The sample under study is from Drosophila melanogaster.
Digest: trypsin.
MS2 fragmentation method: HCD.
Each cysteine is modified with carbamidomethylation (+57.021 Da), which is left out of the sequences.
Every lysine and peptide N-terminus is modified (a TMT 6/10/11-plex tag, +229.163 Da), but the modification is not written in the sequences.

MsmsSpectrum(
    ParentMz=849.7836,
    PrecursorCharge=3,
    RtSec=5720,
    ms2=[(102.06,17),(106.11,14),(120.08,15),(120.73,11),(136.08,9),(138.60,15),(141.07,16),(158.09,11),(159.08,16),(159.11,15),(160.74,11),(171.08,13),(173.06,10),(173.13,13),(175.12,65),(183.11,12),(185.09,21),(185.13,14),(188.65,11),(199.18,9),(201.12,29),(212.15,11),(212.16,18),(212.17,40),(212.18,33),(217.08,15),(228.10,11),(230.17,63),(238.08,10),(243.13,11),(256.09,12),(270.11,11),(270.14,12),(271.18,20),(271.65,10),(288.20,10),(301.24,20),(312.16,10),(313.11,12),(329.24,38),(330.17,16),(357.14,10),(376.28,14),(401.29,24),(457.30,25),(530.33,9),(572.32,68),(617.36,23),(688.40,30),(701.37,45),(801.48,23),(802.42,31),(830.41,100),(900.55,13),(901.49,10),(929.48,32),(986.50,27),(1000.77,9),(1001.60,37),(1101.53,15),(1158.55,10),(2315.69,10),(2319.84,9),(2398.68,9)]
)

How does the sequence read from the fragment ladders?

Neutral precursor mass: 2546.329 Da, from m/z 849.7836 at charge 3+.

y ladder as read from the C-terminus, with water plus a proton (19.018) as the base:
y1 175.12: +156.10 = R
y2 288.20: +113.08 = L/I
y3 401.29: +113.09 = L/I
y4 530.33: +129.04 = E
y5 617.36: +87.03 = S
y6 688.40: +71.04 = A
y7 801.48: +113.08 = L/I
y8 900.55: +99.07 = V
y9 1001.60: +101.05 = T
Step from the last y ion to MH+: 1545.74 = an unassigned stretch

The b series goes from the N-terminus, and its starting value is a proton (1.007):
b1 329.24: +328.23 = V with the terminal +229.16
b2 457.30: +128.06 = Q
b3 572.32: +115.02 = D
b4 701.37: +129.05 = E
b5 830.41: +129.04 = E
b6 929.48: +99.07 = V
b7 986.50: +57.02 = G
b8 1101.53: +115.03 = D
b9 1158.55: +57.02 = G

Between the cleavages of b 1158.55 and y 1001.60, by the precursor mass: 388.19 = an unassigned stretch

These singly charged ions give only part of the sequence: VQDEEVGDG[gap 388.19]TVLASELLR. L stands for leucine or isoleucine, which have the same mass.

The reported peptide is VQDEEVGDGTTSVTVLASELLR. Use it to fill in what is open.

TTSV accounts for the 388.19 gap (calc. 388.196).
Its calculated mass is 2546.328 Da, and the precursor gives 2546.329.

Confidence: 99%
Fragment ions: 175.12 = y1, 288.20 = y2, 401.29 = y3, 530.33 = y4, 617.36 = y5, 688.40 = y6, 801.48 = y7, 900.55 = y8, 1001.60 = y9, 329.24 = b1, 457.30 = b2, 572.32 = b3, 701.37 = b4, 830.41 = b5, 929.48 = b6, 986.50 = b7, 1101.53 = b8, 1158.55 = b9, 158.09 = y1-NH3, 271.18 = y2-NH3, 301.24 = a1, 802.42 = a5, 901.49 = a6, 141.07 = GT-H2O internal, 159.08 = GT internal, 173.06 = GD internal, 173.13 = VT-CO internal, 183.11 = VT-H2O internal, 185.13 = LA internal, 201.12 = VT internal, 217.08 = SE internal, 243.13 = EL internal, 312.16 = SEL-H2O internal, 330.17 = SEL internal, 102.06 = E immonium, 230.17 = tag ion